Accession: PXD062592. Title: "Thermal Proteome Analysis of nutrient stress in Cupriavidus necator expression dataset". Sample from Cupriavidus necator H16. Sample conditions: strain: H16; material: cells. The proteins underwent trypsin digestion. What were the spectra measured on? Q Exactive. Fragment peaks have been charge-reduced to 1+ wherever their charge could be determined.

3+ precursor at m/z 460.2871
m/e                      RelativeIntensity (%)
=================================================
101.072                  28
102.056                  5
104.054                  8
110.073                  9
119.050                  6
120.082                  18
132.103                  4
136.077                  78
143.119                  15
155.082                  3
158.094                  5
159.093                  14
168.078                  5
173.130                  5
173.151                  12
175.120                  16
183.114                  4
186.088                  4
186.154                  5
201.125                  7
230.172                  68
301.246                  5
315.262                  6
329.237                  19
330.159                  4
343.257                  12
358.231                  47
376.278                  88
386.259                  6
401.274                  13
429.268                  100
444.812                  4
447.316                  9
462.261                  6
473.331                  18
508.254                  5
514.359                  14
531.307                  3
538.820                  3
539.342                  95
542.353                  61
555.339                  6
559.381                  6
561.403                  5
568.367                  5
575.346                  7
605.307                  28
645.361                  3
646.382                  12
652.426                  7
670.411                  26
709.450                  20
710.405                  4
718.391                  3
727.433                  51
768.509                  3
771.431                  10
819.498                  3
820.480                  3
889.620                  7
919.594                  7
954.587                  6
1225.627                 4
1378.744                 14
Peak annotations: 376.278 y1, 539.342 y2, 652.426 y3, 709.450 y4, 358.231 b1, 429.268 b2, 542.353 b3, 670.411 b4, 727.433 b5, 820.480 y5-17, 710.405 b5-17, 401.274 a2, 514.359 a3, 158.094 QG-28 internal, 186.088 QG internal, 101.072 immonium Q, 136.077 immonium Y, 230.172 tag ion
Peptide: (+229.16)-QALQGLYK(+229.16) 0.99
Chemical formula: C58[13C]8H109N13[15N]2O16
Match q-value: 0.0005
Stretches of unproven order: none